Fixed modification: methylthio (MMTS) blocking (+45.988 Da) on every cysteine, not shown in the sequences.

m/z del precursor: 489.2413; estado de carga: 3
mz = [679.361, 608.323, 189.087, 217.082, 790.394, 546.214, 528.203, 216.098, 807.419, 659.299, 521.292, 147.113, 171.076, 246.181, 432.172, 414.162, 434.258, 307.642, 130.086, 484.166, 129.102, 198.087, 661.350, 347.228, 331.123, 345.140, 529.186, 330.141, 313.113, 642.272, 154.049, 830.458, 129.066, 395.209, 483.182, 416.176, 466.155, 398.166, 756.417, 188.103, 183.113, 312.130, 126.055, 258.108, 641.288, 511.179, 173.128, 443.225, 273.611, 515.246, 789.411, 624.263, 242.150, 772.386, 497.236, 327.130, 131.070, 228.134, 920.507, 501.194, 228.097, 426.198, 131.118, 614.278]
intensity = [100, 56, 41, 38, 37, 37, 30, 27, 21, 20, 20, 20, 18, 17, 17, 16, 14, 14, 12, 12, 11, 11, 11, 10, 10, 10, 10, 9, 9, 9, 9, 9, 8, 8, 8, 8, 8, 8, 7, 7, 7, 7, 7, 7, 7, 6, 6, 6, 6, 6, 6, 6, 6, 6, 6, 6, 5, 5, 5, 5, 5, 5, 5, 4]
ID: SENTNLQASSSTVK
Assignment confidence: 99%
Theoretical neutral mass: 1464.7056 Da | Precursor mass error: -2.4 ppm | Matched intensity: 78% | Bonds covered: 12 of 13 | Order not shown by the fragments: S1-E2
Peaks accounted for: 129.102 = y1-H2O | 130.086 = y1-NH3 | 147.113 = y1 | 188.103 = int NT-CO | 189.087 = a2 | 198.087 = int NT-H2O | 216.098 = int NT | 217.082 = b2 | 228.134 = int NL | 242.150 = int LQ | 246.181 = y2 | 312.130 = int NTN-H2O | 313.113 = b3-H2O | 327.130 = int ENT-H2O | 330.141 = int NTN | 331.123 = b3 | 345.140 = int ENT | 347.228 = y3 | 395.209 = y8-H2O^2+ | 414.162 = b4-H2O | 432.172 = b4 | 434.258 = y4 | 443.225 = int NTNL | 521.292 = y5 | 528.203 = b5-H2O | 529.186 = b5-NH3 | 546.214 = b5 | 608.323 = y6 | 641.288 = b6-H2O | 642.272 = b6-NH3 | 659.299 = b6 | 661.350 = y7-H2O | 679.361 = y7 | 789.411 = y8-H2O | 790.394 = y8-NH3 | 807.419 = y8 | 920.507 = y9

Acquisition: This one is from Marchantia polymorpha. Digested with trypsin. Peptides were fragmented with HCD and the spectra were recorded on Orbitrap Exploris 480.